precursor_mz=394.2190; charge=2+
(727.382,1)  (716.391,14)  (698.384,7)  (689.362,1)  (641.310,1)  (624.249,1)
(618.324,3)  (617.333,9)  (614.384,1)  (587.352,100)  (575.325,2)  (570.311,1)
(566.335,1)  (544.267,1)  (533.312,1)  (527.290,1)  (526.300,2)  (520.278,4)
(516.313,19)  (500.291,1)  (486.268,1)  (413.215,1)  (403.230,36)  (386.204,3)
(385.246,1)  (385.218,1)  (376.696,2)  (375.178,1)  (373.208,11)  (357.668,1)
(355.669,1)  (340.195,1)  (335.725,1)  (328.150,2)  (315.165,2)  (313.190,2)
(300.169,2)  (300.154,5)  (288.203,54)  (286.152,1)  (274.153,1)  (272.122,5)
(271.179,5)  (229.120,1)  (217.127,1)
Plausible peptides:
1. AEAIDIR, probability 99%
Modified residues: none
Formula: C33H58N10O12
Mass error: -0.2 ppm
Explained intensity: 79%
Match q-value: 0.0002
Observed mass: 786.423 Da
Assigned peaks: ID internal = 229.120, y2-NH3 = 271.179, b3 = 272.122, y2 = 288.203, AID internal = 300.154, precursor-H2O^2 = 385.218, y3-NH3 = 386.204, y3 = 403.230, y4 = 516.313, y5 = 587.352, y6-H2O = 698.384, y6 = 716.391

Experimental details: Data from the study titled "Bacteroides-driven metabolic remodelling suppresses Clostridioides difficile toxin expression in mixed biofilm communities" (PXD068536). Species of origin: Phocaeicola dorei CL02T00C15. Experimental condition: strain: CL02T00C15; medium: SAB+ broth. The protein sample was treated with trypsin for digestion. Instrument of acquisition: timsTOF Pro.